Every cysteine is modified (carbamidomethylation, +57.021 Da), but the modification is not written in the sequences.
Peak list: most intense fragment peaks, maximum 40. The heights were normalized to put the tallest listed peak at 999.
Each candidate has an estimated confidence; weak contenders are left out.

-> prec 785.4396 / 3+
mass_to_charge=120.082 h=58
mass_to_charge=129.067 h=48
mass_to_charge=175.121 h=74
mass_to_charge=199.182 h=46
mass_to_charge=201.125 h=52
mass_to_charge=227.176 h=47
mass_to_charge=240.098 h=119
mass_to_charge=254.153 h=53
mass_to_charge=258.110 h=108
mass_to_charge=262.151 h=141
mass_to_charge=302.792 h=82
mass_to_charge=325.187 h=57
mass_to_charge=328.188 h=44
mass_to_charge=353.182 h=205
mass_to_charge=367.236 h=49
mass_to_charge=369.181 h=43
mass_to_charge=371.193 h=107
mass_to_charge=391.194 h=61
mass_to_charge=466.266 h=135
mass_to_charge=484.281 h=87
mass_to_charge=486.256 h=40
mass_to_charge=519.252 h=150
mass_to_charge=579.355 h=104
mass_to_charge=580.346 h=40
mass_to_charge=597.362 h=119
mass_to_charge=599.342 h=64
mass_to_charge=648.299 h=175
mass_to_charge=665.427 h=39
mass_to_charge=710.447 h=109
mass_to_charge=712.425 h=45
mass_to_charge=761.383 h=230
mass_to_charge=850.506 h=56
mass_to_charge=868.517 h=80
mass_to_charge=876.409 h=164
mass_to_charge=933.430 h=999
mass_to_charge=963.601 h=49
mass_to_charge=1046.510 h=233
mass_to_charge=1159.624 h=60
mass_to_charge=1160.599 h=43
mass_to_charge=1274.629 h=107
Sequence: EQLLLLGTLVDLLGDLEQESR
Match probability: 0.99
Close rivals: none close
PTMs: none | Chemical formula: C103H176N26O36 | Calculated monoisotopic mass: 2353.2741 Da | Matched intensity: 83% | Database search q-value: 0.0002 | Measured neutral mass: 2353.297 Da
Matched peaks: 933.43 y_8, 1046.51 y_9, 761.38 y_6, 353.18 b_3-H2O, 648.30 y_5, 876.41 y_7, 519.25 y_4, 262.15 y_2, 466.27 b_4-H2O, 240.10 b_2-H2O, 597.36 b_5, 710.45 b_6, 258.11 b_2, 371.19 b_3, 1274.63 y_11, 579.36 b_5-H2O, 484.28 b_4, 868.52 b_8, 175.12 y_1, 391.19 y_3, 850.51 b_8-H2O, 963.60 b_9-H2O, 227.18 LL internal, 199.18 LL-CO internal, 328.19 LVD internal

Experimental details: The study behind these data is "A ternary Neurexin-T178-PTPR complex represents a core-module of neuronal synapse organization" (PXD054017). Organisms in this study: Mus musculus and Rattus norvegicus. The digesting enzyme was trypsin. Note that fragmentation was by HCD.